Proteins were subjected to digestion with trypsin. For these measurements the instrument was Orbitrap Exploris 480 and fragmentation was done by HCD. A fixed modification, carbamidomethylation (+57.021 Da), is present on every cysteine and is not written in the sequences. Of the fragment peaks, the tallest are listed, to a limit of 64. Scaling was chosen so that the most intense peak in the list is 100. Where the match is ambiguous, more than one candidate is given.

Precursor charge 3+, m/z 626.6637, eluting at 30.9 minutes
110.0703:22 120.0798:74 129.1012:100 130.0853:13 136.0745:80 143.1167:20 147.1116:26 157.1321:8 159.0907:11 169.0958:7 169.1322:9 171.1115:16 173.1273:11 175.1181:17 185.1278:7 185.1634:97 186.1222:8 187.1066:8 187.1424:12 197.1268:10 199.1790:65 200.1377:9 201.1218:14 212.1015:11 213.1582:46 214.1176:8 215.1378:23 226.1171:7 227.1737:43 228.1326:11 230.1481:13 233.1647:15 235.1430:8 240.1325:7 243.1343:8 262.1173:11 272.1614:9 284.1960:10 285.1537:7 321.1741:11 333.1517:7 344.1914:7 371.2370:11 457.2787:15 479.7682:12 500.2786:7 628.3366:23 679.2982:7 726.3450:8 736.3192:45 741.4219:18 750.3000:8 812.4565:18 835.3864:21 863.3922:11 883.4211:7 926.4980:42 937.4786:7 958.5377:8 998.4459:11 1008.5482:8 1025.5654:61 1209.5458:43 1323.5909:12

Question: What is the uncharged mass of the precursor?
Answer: Take the m/z, subtract 1.00728, multiply what remains by 3, and you get 1876.969 Da.

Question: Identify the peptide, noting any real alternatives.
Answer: IVLTKNPNYVGGWDSSK
Estimated probability: 99%
Not ruled out: none in contention

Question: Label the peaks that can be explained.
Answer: 129.1012 [y1-H2O]; 185.1634 [a2]; 136.0745 [imm(Y)]; 1025.5654 [b9-H2O]; 213.1582 [b2]; 736.3192 [y7]; 1209.5458 [y11]; 147.1116 [y1]; 835.3864 [y8]; 130.0853 [y1-NH3]; 1323.5909 [y12]; 159.0907 [imm(W)]; 321.1741 [y3]; 998.4459 [y9]; 726.3450 [y13 2+]; 214.1176 [int VGG]; 679.2982 [y6]; 344.1914 [int TKN]